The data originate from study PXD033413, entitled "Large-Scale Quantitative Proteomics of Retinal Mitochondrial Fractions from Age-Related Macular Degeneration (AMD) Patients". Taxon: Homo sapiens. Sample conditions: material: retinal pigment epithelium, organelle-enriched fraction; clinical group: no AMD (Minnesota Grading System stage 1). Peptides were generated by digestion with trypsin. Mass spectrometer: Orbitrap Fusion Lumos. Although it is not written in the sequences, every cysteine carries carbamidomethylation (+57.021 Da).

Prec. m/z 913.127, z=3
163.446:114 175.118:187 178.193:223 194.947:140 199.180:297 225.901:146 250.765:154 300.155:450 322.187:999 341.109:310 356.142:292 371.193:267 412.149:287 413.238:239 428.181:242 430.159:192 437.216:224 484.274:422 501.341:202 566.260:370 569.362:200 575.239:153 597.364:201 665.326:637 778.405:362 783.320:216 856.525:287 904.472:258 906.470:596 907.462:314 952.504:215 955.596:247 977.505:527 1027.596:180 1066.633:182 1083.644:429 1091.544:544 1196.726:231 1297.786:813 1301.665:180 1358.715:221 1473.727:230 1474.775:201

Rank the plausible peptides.
LIGELAPEEPSQDGPLNAQLVEDFR (99%)

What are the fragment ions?
mz,ion
322.187,y2
665.326,y5
906.470,y7
1091.544,y9
977.505,y8
300.155,internal IGE
566.260,y4
778.405,y6
907.462,precursor-17^3
199.180,a2
356.142,internal PEE
371.193,internal GELA
428.181,internal PSQD
413.238,b4
1473.727,y13
437.216,y3
1358.715,y12
952.504,b9
597.364,b6
569.362,a6
175.118,y1
1301.665,y11

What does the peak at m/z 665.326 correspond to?
The signal at m/z 665.326 is annotated y5: the last 5 residues (VEDFR), charge 1+.

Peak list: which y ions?
y1, y2, y3, y4, y5, y6, y7, y8, y9, y11, y12 and y13.